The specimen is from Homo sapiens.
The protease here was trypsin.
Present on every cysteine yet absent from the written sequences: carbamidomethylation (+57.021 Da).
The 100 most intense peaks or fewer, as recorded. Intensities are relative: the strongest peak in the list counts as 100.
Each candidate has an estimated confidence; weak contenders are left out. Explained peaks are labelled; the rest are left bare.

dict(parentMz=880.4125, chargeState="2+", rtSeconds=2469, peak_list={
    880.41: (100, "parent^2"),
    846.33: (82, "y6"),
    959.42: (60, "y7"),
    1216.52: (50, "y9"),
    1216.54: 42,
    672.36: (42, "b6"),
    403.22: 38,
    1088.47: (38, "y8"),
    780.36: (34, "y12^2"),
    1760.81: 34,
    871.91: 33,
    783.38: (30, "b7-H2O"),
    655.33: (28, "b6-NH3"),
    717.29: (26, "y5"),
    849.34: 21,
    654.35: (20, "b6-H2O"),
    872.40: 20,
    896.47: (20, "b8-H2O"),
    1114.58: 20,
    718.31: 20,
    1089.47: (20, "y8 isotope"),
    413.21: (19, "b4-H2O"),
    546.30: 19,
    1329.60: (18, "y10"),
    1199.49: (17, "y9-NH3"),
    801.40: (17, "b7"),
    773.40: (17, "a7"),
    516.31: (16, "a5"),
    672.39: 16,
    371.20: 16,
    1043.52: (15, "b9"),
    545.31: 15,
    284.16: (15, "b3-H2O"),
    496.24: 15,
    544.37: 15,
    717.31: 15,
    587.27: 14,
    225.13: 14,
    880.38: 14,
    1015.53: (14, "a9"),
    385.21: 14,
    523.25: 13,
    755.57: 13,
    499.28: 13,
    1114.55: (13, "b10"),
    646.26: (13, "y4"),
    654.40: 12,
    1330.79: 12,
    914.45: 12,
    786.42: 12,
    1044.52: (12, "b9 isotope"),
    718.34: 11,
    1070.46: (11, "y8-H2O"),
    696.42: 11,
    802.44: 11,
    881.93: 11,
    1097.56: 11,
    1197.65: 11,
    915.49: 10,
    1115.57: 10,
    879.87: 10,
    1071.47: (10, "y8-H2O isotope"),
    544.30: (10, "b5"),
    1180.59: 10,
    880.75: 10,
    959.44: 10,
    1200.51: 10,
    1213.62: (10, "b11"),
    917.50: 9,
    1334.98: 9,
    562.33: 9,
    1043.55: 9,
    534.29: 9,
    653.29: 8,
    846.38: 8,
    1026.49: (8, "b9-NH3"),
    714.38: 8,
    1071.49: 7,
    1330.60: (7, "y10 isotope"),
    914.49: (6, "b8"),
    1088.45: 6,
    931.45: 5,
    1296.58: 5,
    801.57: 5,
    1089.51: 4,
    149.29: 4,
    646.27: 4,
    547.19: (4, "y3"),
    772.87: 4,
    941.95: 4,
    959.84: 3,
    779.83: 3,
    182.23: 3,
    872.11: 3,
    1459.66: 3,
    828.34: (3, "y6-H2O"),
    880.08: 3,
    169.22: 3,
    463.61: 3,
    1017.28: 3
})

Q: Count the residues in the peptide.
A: Its length is 14 residues.

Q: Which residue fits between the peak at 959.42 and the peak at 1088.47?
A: A residue mass of 129.04, that of glutamate (E), matches the observed gap of 129.05.

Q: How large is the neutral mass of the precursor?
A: 1758.810 Da = 2 × (m/z − 1.00728).

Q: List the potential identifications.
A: SLTELQELEAVY[Phospho]ER [almost certain]

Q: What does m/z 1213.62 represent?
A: The peak at m/z 1213.62 comes from b11, that is, the first 11 residues (SLTELQELEAV), charge 1+.

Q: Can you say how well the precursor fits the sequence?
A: Against the calculated m/z of 880.4111, the error is +1.6 ppm.